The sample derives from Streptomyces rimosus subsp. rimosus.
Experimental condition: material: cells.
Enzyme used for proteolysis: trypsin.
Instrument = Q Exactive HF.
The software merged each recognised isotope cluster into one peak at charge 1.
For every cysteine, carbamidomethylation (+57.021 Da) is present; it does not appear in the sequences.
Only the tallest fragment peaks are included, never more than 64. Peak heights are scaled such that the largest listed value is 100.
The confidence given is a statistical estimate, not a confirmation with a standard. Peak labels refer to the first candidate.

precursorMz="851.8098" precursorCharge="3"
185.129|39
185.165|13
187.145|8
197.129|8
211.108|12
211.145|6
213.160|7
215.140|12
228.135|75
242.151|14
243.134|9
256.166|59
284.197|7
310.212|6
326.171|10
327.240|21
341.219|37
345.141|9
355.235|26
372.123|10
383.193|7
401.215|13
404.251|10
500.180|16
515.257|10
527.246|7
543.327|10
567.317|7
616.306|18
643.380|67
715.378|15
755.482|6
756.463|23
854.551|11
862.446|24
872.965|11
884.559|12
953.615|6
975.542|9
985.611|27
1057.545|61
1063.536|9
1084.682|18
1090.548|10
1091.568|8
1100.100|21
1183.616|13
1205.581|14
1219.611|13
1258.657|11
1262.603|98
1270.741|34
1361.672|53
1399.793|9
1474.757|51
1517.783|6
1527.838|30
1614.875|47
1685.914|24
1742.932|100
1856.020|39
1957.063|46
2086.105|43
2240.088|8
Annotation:
m/z 185.129: b2
m/z 185.165: internal VL-CO
m/z 187.145: internal TL-CO
m/z 197.129: internal TL-H2O
m/z 211.145: internal LP
m/z 213.160: internal VL
m/z 215.140: internal TL
m/z 242.151: internal AAV
m/z 243.134: internal LE
m/z 256.166: b3
m/z 284.197: internal AVL
m/z 327.240: a4
m/z 345.141: internal SGAE
m/z 355.235: b4
m/z 404.251: y4
m/z 643.380: y7
m/z 756.463: y8
m/z 884.559: y9
m/z 985.611: y10
m/z 1084.682: y11
m/z 1100.100: y23 2+
m/z 1270.741: y13
m/z 1399.793: y14
m/z 1527.838: y16
m/z 1614.875: y17
m/z 1685.914: y18
m/z 1742.932: y19
m/z 1856.020: y20
m/z 1957.063: y21
m/z 2086.105: y22
Candidates, best first:
1) LAAVLETLGASGAEGEVTKLPAASGLK (confidence 0.99)
Formula: C112H193N29O38
Calculated mass: 2552.4061 Da
Cleavages seen: 18 of 26
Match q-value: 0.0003
Protein match: Probable cytosol aminopeptidase (pepA, A0ABY3Z7W7)
Organism: Streptomyces rimosus
Measured neutral mass: 2552.408 Da
Order not shown by the fragments: L1-A2, G12-A13, G15-E16, P21-A23, S24-K27